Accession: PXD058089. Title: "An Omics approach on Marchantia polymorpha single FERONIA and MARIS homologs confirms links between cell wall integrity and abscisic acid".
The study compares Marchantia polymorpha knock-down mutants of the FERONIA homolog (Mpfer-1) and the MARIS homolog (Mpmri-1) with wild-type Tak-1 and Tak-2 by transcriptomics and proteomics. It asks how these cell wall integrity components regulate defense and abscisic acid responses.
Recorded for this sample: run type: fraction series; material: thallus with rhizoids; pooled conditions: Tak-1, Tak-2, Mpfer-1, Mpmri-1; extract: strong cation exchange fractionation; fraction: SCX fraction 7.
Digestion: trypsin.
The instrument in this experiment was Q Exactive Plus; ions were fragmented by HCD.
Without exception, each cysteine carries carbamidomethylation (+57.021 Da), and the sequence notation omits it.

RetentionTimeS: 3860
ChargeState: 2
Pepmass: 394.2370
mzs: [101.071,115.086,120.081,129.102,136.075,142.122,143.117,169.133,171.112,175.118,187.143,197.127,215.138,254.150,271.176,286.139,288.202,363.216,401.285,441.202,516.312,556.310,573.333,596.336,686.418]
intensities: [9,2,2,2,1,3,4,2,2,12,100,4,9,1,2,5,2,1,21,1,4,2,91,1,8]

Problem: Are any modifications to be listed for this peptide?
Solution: No.

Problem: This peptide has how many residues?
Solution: A total of 7 residues.

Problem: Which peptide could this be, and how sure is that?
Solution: {"TLGDLLR": "95%"}

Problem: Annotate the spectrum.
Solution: 187.143 -> a2, 573.333 -> y5, 401.285 -> y3, 175.118 -> y1, 215.138 -> b2, 686.418 -> y6, 286.139 -> int LGD, 516.312 -> y4, 143.117 -> int LG-CO, 197.127 -> b2-H2O, 556.310 -> y5-NH3, 288.202 -> y2, 271.176 -> y2-NH3, 171.112 -> int LG, 254.150 -> b3-H2O